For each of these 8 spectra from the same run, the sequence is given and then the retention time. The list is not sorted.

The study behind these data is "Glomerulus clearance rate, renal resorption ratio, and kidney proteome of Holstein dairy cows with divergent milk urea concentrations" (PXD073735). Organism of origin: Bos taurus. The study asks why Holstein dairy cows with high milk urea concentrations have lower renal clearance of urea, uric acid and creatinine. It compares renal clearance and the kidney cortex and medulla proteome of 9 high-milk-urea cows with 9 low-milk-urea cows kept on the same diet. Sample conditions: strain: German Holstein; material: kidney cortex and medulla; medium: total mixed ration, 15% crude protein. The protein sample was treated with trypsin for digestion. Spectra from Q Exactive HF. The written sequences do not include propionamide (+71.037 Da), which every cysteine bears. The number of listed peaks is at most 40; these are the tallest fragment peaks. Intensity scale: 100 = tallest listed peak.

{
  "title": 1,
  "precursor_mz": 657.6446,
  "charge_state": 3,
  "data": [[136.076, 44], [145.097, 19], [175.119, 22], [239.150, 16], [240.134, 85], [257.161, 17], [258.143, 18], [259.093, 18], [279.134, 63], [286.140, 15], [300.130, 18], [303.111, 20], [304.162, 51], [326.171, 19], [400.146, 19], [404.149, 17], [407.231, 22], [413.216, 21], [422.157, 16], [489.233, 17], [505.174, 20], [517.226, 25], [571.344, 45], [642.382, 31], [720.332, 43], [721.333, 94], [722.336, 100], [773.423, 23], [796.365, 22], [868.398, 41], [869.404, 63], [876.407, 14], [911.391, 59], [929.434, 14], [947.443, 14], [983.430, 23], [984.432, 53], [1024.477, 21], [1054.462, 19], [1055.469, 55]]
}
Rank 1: EEYILNNAIDSCQKPY
Certainty: 99%
Fragment assignments: 136.08 imm. Y; 259.09 b2; 279.13 y2; 300.13 NNA internal; 404.15 b3-H2O; 407.23 y3; 413.22 LNNA internal; 422.16 b3; 505.17 DSCQ internal; 517.23 b4-H2O; 796.37 y6; 876.41 b7; 911.39 y7; 929.43 b8-H2O; 947.44 b8; 1024.48 y8
Recorded at 58.7 min

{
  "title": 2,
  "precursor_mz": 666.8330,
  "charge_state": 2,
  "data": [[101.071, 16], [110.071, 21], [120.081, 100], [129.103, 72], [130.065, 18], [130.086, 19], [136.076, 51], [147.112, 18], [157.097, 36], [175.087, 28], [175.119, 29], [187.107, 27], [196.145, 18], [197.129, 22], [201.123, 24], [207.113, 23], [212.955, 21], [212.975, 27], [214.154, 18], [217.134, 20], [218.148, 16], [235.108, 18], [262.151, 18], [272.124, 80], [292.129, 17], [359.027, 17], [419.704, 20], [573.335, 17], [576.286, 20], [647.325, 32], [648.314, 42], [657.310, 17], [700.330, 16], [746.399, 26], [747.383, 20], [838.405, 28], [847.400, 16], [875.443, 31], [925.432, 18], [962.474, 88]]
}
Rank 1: GVDVSQ[Deamidated]VAWQSR
Certainty: 90%
Alternatives: GVDVSQVAWQ[Deamidated]SR (5%)
The site of the modification is ambiguous.
Fragment assignments (first sequence): 101.07 imm. Q; 129.10 a2; 157.10 b2; 175.12 y1; 262.15 y2; 272.12 b3; 576.29 y4; 647.33 y5; 746.40 y6; 875.44 y7; 962.47 y8
Recorded at 50.9 min

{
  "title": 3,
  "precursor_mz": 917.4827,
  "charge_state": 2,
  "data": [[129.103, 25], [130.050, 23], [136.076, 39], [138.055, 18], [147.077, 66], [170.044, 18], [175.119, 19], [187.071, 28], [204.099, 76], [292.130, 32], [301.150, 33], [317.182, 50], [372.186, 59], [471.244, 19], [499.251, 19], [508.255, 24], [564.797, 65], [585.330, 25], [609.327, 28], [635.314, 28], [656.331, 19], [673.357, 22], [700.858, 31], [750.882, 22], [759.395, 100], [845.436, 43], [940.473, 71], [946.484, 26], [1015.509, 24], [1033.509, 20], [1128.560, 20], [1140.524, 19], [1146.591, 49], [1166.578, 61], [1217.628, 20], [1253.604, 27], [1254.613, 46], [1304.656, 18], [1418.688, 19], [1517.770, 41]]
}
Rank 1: KQDATSTITSIASNVIGQ
Certainty: 99%
Fragment assignments: 130.05 y1-NH3; 147.08 y1; 187.07 y2-NH3; 204.10 y2; 301.15 SNV internal; 317.18 y3; 372.19 b3; 508.26 b10-H2O++; 564.80 b11-H2O++; 609.33 b12++; 700.86 b14-H2O++; 750.88 b15-NH3++; 759.40 b15++; 845.44 b8; 946.48 b9; 1015.51 b10-H2O; 1033.51 b10; 1146.59 b11; 1217.63 b12; 1304.66 b13; 1418.69 b14; 1517.77 b15
Recorded at 74.6 min

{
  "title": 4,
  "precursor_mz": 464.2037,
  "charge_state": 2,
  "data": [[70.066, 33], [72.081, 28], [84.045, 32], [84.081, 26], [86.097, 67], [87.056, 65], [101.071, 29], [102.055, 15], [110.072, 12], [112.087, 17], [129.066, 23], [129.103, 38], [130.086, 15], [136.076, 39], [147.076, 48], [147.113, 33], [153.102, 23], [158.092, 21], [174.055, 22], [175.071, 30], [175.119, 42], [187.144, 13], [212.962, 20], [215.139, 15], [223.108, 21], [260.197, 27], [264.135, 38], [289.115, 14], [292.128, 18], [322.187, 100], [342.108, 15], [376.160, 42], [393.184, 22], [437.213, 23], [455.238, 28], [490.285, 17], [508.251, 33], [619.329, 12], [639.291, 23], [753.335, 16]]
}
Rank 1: SSNMADFR
Certainty: 99%
Fragment assignments: 87.06 imm. N; 112.09 imm. R-NH3; 147.08 a2; 158.09 y1-NH3; 175.07 b2; 175.12 y1; 289.12 b3; 322.19 y2; 437.21 y3; 508.25 y4; 639.29 y5; 753.34 y6
Recorded at 26.2 min

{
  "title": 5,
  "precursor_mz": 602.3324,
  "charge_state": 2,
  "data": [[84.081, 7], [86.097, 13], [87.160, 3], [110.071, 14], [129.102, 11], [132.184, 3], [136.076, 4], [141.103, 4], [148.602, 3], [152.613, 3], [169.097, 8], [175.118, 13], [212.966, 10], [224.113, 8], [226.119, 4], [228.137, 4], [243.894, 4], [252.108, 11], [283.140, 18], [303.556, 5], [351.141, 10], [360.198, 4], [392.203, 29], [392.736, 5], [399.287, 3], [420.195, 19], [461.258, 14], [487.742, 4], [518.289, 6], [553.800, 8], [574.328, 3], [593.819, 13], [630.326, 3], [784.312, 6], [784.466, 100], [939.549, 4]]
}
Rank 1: PANHPLLTGQR
Certainty: 99%
Fragment assignments: 86.10 imm. L/I; 110.07 imm. H; 141.10 a2; 169.10 b2; 175.12 y1; 224.11 NH-CO internal; 252.11 NH internal; 283.14 b3; 360.20 y3; 392.20 a4; 392.74 y7++; 420.20 b4; 461.26 y8++; 518.29 y9++; 553.80 y10++; 574.33 y5; 593.82 precursor-NH3++; 630.33 b6; 784.47 y7
Recorded at 30.2 min

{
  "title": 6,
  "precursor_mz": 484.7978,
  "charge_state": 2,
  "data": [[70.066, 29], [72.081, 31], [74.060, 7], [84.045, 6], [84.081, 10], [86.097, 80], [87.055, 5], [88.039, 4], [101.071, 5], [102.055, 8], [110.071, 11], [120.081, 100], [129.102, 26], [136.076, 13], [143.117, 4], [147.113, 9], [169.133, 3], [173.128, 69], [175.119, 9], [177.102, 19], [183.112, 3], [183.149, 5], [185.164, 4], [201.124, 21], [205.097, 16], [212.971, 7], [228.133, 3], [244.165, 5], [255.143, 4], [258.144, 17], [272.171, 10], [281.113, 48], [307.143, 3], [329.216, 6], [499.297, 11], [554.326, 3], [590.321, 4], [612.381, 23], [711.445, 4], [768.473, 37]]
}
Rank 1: SLGVLNLPR
Certainty: 99%
Fragment assignments: 70.07 imm. P; 72.08 imm. V; 86.10 imm. L/I; 87.06 imm. N; 173.13 a2; 175.12 y1; 183.11 b2-H2O; 201.12 b2; 228.13 LN internal; 255.14 y2-NH3; 258.14 b3; 272.17 y2; 499.30 y4; 612.38 y5; 711.45 y6; 768.47 y7
Recorded at 58.0 min

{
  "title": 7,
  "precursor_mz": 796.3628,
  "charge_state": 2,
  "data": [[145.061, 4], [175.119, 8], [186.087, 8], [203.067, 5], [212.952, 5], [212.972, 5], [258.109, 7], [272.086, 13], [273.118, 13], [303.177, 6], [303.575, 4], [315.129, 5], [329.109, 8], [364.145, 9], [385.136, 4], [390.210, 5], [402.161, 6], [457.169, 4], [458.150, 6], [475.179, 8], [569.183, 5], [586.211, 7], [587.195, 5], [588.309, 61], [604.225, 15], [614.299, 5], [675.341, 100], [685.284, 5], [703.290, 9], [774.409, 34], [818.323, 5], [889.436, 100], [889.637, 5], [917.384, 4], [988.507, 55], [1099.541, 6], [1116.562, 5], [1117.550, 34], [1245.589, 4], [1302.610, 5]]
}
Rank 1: DSSGQQ[Deamidated]VDVSPTSQR
Certainty: 99%
Fragment assignments: 145.06 SG internal; 175.12 y1; 186.09 GQ internal; 203.07 b2; 258.11 QQ[Deamidated] internal; 272.09 b3-H2O; 273.12 SGQ internal; 303.18 y2; 315.13 GQQ[Deamidated] internal; 329.11 b4-H2O; 390.21 y3; 402.16 SGQQ[Deamidated] internal; 457.17 b5-H2O; 458.15 b5-NH3; 475.18 b5; 586.21 b6-H2O; 587.20 b6-NH3; 588.31 y5; 604.23 b6; 614.30 y11-H2O++; 675.34 y6; 685.28 b7-H2O; 703.29 b7; 774.41 y7; 818.32 b8; 889.44 y8; 917.38 b9; 988.51 y9; 1099.54 y10-H2O; 1117.55 y10
Recorded at 29.1 min

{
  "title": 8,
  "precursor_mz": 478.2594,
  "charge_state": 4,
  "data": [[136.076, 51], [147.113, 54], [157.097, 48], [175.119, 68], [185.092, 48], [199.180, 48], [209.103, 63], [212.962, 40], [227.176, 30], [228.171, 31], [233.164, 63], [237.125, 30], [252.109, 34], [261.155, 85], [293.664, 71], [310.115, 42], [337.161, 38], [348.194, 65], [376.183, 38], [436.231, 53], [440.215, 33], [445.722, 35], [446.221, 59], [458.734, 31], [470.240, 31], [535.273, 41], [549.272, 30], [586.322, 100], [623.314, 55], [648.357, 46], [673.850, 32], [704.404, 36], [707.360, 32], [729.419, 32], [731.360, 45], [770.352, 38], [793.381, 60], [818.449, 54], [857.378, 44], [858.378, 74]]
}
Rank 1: HAQVKPDGTYVKPLN[Deamidated]NK
Certainty: 85%
Alternatives: HAQVKPDGTYVKPLNN[Deamidated]K (15%)
The site of the modification is ambiguous.
Fragment assignments (first sequence): 136.08 imm. Y; 147.11 y1; 209.10 b2; 261.16 y2; 293.66 y5++; 337.16 b3; 376.18 y3; 436.23 b4; 440.22 PLN[Deamidated]N internal; 458.73 b9-H2O++; 549.27 b10++; 586.32 y5; 673.85 y12++
Recorded at 27.9 min